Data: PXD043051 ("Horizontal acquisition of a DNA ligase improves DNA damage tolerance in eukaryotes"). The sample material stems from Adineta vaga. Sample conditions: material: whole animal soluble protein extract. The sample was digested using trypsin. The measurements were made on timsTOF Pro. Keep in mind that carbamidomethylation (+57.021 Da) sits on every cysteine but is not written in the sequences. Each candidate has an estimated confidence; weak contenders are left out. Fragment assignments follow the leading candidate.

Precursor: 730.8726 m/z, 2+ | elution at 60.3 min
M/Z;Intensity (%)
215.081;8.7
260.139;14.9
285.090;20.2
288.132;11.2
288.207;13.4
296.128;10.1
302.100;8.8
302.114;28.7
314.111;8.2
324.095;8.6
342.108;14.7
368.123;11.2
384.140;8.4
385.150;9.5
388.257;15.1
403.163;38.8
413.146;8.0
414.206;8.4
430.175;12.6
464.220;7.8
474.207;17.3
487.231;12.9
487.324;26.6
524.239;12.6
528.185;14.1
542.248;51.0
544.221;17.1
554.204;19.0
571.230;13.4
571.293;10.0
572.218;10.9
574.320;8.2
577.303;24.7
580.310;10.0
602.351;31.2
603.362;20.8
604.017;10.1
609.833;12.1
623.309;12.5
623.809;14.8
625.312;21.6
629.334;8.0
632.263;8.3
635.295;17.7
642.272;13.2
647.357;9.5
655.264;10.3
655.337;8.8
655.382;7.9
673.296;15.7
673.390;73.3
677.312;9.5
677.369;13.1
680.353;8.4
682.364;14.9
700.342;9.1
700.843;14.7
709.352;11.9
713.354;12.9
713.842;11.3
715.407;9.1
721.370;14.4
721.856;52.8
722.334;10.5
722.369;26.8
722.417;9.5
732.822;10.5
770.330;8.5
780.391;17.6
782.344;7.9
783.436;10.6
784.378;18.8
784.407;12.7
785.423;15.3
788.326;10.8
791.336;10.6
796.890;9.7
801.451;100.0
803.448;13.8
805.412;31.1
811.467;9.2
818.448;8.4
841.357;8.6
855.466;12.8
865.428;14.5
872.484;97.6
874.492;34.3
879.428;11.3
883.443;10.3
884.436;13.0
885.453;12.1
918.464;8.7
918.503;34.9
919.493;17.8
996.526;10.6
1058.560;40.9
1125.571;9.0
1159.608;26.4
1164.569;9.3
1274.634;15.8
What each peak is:
388.257	y(3)
487.324	y(4)
602.351	y(5)
673.390	y(6)
801.451	y(7)
872.484	y(8)
1058.560	y(9)
1159.608	y(10)
580.310	y(10)++
1274.634	y(11)
302.114	b(2)
403.163	b(3)
788.326	b(6)
655.382	y(6)-H2O
783.436	y(7)-H2O
784.407	y(7)-NH3
855.466	y(8)-NH3
571.293	y(10)-H2O++
385.150	b(3)-H2O
571.230	b(4)-H2O
642.272	b(5)-H2O
770.330	b(6)-H2O
841.357	b(7)-H2O
721.856	parent-H2O++
487.231	TWAQ internal
Candidate: WDTWAQADVLQK
P(correct): 90%
PTMs: none; Calculated monoisotopic mass: 1459.7096 Da; Mass error: +14.4 ppm; Matched intensity: 40%; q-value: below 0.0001; Measured neutral mass: 1459.731 Da; Order not shown by the fragments: L10-K12